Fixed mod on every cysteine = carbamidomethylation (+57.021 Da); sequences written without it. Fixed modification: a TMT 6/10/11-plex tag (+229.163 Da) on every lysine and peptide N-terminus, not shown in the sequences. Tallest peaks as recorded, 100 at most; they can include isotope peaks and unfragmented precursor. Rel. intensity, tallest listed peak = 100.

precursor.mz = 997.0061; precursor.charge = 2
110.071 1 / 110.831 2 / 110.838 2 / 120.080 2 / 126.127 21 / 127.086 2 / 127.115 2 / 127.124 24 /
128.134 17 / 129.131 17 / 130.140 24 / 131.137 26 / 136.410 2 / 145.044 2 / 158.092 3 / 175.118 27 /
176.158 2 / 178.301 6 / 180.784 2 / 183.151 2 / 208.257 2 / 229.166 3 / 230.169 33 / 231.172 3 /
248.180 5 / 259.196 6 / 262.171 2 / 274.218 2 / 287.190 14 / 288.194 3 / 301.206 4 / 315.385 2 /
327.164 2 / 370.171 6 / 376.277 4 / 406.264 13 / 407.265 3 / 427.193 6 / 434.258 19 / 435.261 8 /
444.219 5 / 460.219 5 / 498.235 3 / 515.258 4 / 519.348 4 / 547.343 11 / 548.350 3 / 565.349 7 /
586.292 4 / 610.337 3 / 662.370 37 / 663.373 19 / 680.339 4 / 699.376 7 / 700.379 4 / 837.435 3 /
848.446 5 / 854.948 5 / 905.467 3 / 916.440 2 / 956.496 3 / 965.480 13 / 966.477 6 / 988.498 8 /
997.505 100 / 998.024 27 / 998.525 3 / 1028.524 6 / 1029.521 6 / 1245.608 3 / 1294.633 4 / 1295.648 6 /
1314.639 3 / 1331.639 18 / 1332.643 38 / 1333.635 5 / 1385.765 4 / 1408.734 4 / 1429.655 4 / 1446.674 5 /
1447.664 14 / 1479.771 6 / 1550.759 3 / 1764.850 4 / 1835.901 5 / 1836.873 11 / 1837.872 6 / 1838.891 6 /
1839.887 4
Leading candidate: GFLN(deam)SSELSELAAGPDR (0.99)
Elemental formula: C83[13C]4H138N21[15N]O31 | Calculated mass: 1992.0003 Da | Precursor mass error: -1.3 ppm | Cleavages seen: 10 of 16 | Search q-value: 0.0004 | Protein's organism: Mus musculus | Residues the ladder does not order: S5-E7, L8-E10, G14-D16
Fragment assignments:
175.118 → y1+
444.219 → y4+
515.258 → y5+
586.292 → y6+
699.376 → y7+
1028.524 → y10+
1331.639 → y13+
1446.674 → y14+
287.190 → b1+
434.258 → b2+
547.343 → b3+
662.370 → b4+
965.480 → b7+
1294.633 → b10+
158.092 → y1-NH3+
370.171 → y3-NH3+
427.193 → y4-NH3+
259.196 → a1+
406.264 → a2+
519.348 → a3+
988.498 → precursor-NH3++
120.080 → imm. F
230.169 → whole tag
126.127 → tag reporter
127.124 → tag reporter
128.134 → tag reporter
129.131 → tag reporter
130.140 → tag reporter
131.137 → tag reporter
231.172 → whole tag isotope
288.194 → b1+ isotope
407.265 → a2+ isotope
435.261 → b2+ isotope
548.350 → b3+ isotope
663.373 → b4+ isotope
700.379 → y7+ isotope
966.477 → b7+ isotope
1029.521 → y10+ isotope

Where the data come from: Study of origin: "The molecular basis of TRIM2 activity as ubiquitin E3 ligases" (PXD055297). Organisms in this study: Homo sapiens and Mus musculus. Recorded for this sample: method: TMT isobaric labelling, high pH reversed-phase fractionation, nanoLC-MS/MS DDA; fraction: fraction 10. Cleaved with trypsin. Ion dissociation was performed by HCD.